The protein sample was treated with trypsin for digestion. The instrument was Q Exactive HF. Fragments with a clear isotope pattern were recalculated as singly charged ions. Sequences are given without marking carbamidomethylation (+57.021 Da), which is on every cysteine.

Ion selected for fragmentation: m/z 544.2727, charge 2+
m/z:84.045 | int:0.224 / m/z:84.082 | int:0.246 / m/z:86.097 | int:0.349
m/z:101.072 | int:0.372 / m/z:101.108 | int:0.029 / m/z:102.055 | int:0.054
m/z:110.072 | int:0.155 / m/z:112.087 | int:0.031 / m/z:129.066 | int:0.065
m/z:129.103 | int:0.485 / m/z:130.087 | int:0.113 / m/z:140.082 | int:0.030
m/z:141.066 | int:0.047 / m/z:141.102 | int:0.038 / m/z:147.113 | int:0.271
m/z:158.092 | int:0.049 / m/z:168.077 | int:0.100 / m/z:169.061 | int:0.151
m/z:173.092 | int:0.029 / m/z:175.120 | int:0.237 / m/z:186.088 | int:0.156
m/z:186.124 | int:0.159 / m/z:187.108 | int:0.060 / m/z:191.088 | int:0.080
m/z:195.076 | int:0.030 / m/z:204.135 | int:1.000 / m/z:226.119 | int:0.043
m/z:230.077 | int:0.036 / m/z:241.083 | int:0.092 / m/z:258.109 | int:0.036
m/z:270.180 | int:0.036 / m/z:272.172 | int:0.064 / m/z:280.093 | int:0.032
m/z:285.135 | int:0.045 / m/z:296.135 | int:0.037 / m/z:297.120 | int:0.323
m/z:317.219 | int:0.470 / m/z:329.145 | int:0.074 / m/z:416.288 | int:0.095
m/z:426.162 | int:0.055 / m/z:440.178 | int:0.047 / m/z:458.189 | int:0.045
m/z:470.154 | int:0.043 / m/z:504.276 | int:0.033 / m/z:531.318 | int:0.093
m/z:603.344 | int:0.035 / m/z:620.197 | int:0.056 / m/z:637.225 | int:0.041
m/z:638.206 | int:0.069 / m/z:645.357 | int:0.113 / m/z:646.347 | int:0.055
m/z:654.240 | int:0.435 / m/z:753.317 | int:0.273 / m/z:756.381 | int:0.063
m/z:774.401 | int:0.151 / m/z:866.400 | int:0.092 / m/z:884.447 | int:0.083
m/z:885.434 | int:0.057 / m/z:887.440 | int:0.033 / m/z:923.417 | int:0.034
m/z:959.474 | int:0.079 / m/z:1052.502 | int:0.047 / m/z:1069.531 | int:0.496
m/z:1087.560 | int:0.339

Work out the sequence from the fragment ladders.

The precursor's neutral mass is 1086.531 Da, given m/z 544.2727 and charge 2+.

For the y series, read from the C-terminus and start from water plus a proton (19.018):
y1 147.113: +128.095 = K
y2 204.135: +57.022 = G
y3 317.219: +113.084 = L/I
y4 416.288: +99.069 = V
y5 531.318: +115.030 = D
y6 645.357: +114.039 = N
y7 774.401: +129.044 = E
y9 959.474: +185.073 = maybe A + N, or G + Q; order not shown
From the last y ion up to MH+: 128.06 = Q

Reading, N- to C-terminus: Q[185.073 Da]ENDVLGK (unresolved stretches are given as masses). L = Leu or Ile.

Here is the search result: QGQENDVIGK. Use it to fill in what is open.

Gap 185.073 -> GQ (185.080)
Total: 1086.531 Da calculated, 1086.531 Da from the precursor.

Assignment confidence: 99%
Explained peaks: immonium E-H2O (84.045) | immonium K-NH3 (84.082) | immonium L/I (86.097) | a(1) (101.072) | immonium K (101.108) | immonium E (102.055) | y(1)-H2O (129.103) | y(1)-NH3 (130.087) | y(1) (147.113) | a(2) (158.092) | b(2)-H2O (168.077) | b(2)-NH3 (169.061) | b(2) (186.088) | y(2)-H2O (186.124) | y(2)-NH3 (187.108) | y(2) (204.135) | internal-ND (230.077) | internal-QE (258.109) | internal-VIG (270.180) | b(3)-H2O (296.135) | b(3)-NH3 (297.120) | y(3) (317.219) | internal-NDV (329.145) | y(4) (416.288) | b(4)-NH3 (426.162) | internal-ENDV (458.189) | y(5) (531.318) | y(6) (645.357) | b(7)-H2O (753.317) | y(7) (774.401) | b(8)-H2O (866.400) | y(8)-H2O (884.447) | y(8)-NH3 (885.434) | b(9)-H2O (923.417) | y(9) (959.474)